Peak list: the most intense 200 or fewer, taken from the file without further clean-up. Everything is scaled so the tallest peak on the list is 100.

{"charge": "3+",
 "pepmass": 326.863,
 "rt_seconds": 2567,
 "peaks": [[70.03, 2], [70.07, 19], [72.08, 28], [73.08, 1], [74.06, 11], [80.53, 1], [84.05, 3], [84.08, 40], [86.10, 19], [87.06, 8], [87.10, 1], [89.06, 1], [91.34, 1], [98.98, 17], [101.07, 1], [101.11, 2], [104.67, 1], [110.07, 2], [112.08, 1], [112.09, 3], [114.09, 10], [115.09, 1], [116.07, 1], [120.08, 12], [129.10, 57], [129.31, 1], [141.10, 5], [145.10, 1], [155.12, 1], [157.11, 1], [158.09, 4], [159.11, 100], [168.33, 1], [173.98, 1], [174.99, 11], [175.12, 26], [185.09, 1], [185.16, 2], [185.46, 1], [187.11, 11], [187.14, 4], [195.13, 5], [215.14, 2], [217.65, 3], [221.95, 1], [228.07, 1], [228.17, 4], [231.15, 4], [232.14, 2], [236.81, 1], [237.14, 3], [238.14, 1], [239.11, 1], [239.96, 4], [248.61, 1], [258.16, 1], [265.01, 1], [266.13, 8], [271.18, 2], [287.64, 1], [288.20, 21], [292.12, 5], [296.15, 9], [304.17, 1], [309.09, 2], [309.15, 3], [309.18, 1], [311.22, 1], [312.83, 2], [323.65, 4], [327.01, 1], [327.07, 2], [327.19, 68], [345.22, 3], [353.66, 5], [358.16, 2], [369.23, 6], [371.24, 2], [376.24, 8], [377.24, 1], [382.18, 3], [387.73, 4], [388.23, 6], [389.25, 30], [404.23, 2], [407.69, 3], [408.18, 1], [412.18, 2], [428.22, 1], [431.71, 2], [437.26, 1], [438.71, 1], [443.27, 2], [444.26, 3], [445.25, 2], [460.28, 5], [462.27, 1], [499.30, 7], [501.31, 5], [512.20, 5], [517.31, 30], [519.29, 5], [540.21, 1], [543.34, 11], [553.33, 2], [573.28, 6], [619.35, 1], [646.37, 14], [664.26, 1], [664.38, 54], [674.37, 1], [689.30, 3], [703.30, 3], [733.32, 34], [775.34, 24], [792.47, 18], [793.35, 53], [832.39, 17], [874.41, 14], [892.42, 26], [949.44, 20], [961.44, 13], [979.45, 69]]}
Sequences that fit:
#1 SVKFGATLR, secure
Formula: C44H75N13O12 | Theoretical neutral mass: 977.5658 Da | Matched intensity: 43% | Backbone bonds with an ion: 7 of 8 | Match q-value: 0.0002 | Protein: Ornithine decarboxylase (ODC1, P11926) | Observed mass: 977.567 Da | Order not fixed by the main ion series: S1-V2
Annotation: {"159.11": "a2", "664.38": "y6", "84.08": "imm. K-NH3", "517.31": "y5", "389.25": "y3", "72.08": "imm. V", "175.12": "y1", "288.20": "y2", "86.10": "imm. L/I", "792.47": "y7", "646.37": "y6-H2O", "120.08": "imm. F", "74.06": "imm. T", "187.11": "b2", "499.30": "y5-H2O", "388.23": "y7-NH3^2", "195.13": "y3^2", "460.28": "y4", "519.29": "b5", "187.14": "int(TL-CO)", "387.73": "y7-H2O^2", "228.17": "int(VK)", "158.09": "y1-NH3", "112.09": "imm. R-NH3", "444.26": "b4-H2O", "271.18": "y2-NH3", "371.24": "y3-H2O", "101.11": "imm. K", "404.23": "int(KFGA)", "215.14": "int(TL)", "462.27": "b4", "157.11": "y1-H2O", "87.10": "imm. L/I iso1", "73.08": "imm. V iso1"}

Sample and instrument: Source organism: Homo sapiens. Sample conditions: extract: MHC class I immunoprecipitated peptides. Was there a digestion step? No, the peptides were measured without protease treatment. Run on orbitrap.